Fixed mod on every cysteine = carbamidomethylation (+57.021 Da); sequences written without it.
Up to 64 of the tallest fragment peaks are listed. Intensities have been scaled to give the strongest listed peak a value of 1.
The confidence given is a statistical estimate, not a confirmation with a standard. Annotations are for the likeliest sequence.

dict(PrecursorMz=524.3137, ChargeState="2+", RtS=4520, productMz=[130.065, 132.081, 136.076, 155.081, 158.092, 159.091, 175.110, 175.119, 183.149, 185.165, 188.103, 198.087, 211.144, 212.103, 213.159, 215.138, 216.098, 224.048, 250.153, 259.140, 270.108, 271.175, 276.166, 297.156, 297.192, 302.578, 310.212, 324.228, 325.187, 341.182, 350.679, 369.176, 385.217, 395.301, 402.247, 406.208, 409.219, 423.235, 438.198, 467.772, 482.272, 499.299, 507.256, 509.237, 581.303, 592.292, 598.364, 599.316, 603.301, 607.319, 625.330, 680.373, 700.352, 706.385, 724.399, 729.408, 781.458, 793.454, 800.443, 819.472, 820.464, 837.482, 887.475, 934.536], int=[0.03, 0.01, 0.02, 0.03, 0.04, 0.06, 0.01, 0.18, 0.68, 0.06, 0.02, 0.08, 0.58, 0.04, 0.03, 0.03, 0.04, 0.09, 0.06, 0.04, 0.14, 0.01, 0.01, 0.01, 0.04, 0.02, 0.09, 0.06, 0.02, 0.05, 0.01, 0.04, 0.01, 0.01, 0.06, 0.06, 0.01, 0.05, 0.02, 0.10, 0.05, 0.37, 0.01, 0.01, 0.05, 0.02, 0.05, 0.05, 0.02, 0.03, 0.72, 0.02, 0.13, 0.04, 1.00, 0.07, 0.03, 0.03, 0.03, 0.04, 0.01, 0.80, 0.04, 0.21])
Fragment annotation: y1 (175.12); y2 (276.17); y3 (423.24); y5 (625.33); y6 (724.40); y7 (837.48); y8 (934.54); y8 2+ (467.77); b2 (211.14); b3 (324.23); y1-NH3 (158.09); y2-NH3 (259.14); y3-NH3 (406.21); y4-NH3 (507.26); y5-H2O (607.32); y6-H2O (706.39); y7-H2O (819.47); y7-NH3 (820.46); a2 (183.15); int. LV-CO (185.17); int. LV (213.16); int. PLV (310.21)
Rank 1: LPLVTTFTR, 0.99
PTMs: none | Monoisotopic mass: 1046.6124 Da | Precursor mass error: +0.4 ppm | Intensity explained: 71% | Bonds covered: 7 of 8 | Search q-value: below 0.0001 | Neutral mass: 1046.613 Da
Probable co-eluting peptide: NTVPGDVSAMVPGGIR, 3+, precursor 523.94. Ions: b2 (216.10); y4 (402.25); y5 (499.30); y6 (598.36); y7 (729.41); y8 (800.44); y9 (887.48)

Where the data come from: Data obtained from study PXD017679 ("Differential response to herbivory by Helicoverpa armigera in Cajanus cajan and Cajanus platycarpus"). The origin of the sample is Cajanus cajan. Conditions of this sample: material: leaf. Proteins were subjected to digestion with trypsin. Instrument used: Q Exactive HF.